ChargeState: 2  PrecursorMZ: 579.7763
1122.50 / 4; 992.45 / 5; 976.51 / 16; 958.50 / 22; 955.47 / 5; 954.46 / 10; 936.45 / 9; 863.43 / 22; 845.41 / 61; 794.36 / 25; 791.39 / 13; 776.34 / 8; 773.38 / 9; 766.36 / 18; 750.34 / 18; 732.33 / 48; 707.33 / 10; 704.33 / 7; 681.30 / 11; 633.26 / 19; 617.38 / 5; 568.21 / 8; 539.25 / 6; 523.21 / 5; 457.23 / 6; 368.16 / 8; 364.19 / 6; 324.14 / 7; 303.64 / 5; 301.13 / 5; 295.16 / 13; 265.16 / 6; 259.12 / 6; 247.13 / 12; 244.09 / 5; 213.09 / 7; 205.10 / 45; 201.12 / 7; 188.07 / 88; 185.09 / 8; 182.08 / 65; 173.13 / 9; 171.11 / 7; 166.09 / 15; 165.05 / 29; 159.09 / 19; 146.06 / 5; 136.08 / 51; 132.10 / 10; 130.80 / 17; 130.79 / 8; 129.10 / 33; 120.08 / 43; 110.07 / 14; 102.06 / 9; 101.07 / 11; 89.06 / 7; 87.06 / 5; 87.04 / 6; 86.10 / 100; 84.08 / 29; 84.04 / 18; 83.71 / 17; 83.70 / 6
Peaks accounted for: none made
Matches: not identified
Precursor neutral mass: 1157.538 Da

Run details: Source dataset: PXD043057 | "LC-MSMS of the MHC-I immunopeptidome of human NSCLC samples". The analysed material came from Homo sapiens. The sample: material: lung tumor tissue; clinical group: non-small cell lung carcinoma; extract: MHC class I immunoprecipitation (W6/32), eluted peptides. The spectra come from peptides that were not subjected to protease digestion. Spectra were acquired on orbitrap.